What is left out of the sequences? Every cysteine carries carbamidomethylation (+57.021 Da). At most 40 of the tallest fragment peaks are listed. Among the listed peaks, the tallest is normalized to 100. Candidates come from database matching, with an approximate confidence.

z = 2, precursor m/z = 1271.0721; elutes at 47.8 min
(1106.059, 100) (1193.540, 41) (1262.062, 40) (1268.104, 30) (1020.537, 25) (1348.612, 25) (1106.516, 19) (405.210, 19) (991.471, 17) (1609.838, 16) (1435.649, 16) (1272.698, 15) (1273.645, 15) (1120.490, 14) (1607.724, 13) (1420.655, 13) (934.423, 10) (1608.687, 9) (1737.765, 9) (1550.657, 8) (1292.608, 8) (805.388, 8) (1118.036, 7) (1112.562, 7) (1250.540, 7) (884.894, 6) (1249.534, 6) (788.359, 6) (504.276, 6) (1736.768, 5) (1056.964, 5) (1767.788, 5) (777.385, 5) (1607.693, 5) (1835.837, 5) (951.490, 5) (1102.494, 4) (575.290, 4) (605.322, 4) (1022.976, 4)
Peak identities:
405.21	y3 +ETR
504.28	y4 +V
605.32	y5 +T
1106.52	y10
1193.54	y11 +S
1292.61	y12 +V
1607.72	y15 +GEE
1736.77	y16 +E
1835.84	y17 +V
1056.96	y19^2+ +NY
805.39	b6
934.42	b7 +E
991.47	b8 +G
1120.49	b9 +E
1249.53	b10 +E
1348.61	b11 +V
1435.65	b12 +S
1550.66	b13 +N(deam)
1607.69	b14 +G
788.36	b6-17
1102.49	b9-18
1262.06	p-18^2+
1250.54	b10 13C
1608.69	b14 13C
1737.77	y16 13C
Candidate sequences: {"IWENYVEGEEVSN(deam)GNTNTVETR": "98%"}
Chemical formula: C107H161N29O43; Share of listed intensity explained: 55%; Backbone bonds with an ion: 14 of 21; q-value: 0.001; Precursor neutral mass: 2540.130 Da; Order taken from the database: I1-E3, N4-Y5, N15-N17, E20-R22

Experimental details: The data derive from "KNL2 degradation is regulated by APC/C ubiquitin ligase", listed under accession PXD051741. Species: Arabidopsis thaliana. Sample details: extract: IgG bead affinity purification, in-gel tryptic digest. The enzyme used for digestion was trypsin. Mass spectrometer used: maXis.